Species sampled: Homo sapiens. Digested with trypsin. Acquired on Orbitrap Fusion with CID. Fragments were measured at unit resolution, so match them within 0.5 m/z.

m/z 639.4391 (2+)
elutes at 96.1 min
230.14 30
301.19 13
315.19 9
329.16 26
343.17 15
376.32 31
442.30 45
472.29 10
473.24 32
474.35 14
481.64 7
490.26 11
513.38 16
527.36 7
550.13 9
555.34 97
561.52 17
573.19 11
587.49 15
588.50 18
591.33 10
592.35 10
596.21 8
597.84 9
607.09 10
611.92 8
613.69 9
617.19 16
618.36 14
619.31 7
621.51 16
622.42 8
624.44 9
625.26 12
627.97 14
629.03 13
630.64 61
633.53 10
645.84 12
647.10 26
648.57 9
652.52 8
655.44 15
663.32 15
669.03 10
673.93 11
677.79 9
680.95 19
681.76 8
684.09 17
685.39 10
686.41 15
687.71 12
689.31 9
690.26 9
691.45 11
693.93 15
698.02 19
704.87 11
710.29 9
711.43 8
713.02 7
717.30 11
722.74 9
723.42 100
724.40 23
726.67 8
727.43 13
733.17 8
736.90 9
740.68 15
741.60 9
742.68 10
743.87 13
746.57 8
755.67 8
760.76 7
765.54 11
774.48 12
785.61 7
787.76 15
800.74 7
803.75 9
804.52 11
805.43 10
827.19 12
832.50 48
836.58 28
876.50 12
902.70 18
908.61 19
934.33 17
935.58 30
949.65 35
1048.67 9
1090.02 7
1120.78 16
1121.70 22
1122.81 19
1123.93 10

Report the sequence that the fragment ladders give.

Charge 2+ and m/z 639.4391 put the neutral mass of the precursor at 1276.864 Da.

y ladder as read from the C-terminus, with water plus a proton (19.018) as the base:
y1 376.32: +357.30 = K(+229.16)
y2 513.38: +137.06 = H
y4 723.42: +210.04 = a mass that would fit L/I + P
y5 836.58: +113.16 = L/I
y6 949.65: +113.07 = L/I
Remainder from the last y ion to MH+: 328.22 = V with the terminal +229.16

With a proton (1.007) as the starting point, the b ladder from the N-terminus reads:
b1 329.16: +328.15 = V with the terminal +229.16
b2 442.30: +113.14 = L/I
b3 555.34: +113.04 = L/I
b4 652.52: +97.18 = P
b5 765.54: +113.02 = L/I
b6 902.70: +137.16 = H
The whole peptide (MH+ - H2O) lies 357.16 above the last b ion, matching K(+229.16)

The peptide matched here is [+229.1629]-VLLPLHK[+229.1629]; its mass is calculated as 1276.864 Da. Caveat: nothing in these steps tells L from I.

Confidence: 0.95
What each peak is: y1 = 376.32 | y2 = 513.38 | y4 = 723.42 | y5 = 836.58 | y6 = 949.65 | b1 = 329.16 | b2 = 442.30 | b3 = 555.34 | b4 = 652.52 | b5 = 765.54 | b6 = 902.70 | a1 = 301.19 | a3 = 527.36 | precursor-H2O++ = 630.64 | y4 isotope = 724.40